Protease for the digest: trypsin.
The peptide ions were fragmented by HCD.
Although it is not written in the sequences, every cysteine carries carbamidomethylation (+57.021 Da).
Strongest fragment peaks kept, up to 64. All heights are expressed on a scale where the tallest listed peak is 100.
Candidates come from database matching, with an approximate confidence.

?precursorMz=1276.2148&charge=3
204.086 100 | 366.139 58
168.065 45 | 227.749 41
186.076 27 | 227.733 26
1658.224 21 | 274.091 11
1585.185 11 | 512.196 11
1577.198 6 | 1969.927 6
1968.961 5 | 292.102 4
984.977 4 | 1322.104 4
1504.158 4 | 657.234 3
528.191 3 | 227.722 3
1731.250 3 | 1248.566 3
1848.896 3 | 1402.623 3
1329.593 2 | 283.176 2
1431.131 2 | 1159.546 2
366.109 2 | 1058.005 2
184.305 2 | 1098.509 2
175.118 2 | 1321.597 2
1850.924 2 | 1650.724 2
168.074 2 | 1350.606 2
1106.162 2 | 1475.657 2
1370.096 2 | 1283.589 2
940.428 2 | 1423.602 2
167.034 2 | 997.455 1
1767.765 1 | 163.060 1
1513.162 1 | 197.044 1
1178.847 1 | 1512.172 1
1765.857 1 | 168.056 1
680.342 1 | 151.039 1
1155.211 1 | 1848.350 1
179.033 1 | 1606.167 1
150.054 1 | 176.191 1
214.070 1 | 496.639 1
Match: ISPGKN[+2059.7349]ATGMEVGWYR picked at isotope +1
Conf.: probable
Modified residues: an N-glycan of composition HexNAc4Hex5Fuc1NeuAc1 on N6; Chemical formula: C157H249N27O80S; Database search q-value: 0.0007; Residues whose order the peaks leave open: I1-K5, N6-A7, M10-E11, V12-Y15
Ions assigned:
ion	m/z
ox HexNAc	204.086
ox HexHexNAc	366.139
ox HexNAc-2H2O	168.065
ox HexNAc-H2O	186.076
ox NeuAc-H2O	274.091
ox HexHexNAcFuc	512.196
Y1	1968.961
ox NeuAc	292.102
Y1(2+)	984.977
ox HexHexNAcNeuAc	657.234
ox Hex2HexNAc	528.191
Y4(2+)	1248.566
Y5(2+)	1329.593
PGK internal	283.176
Y2+Fuc(2+)	1159.546
Y1+Fuc(2+)	1058.005
y9	1098.509
y1	175.118
y11	1283.589
y7	940.428
y8	997.455
Y0	1765.857
y5	680.342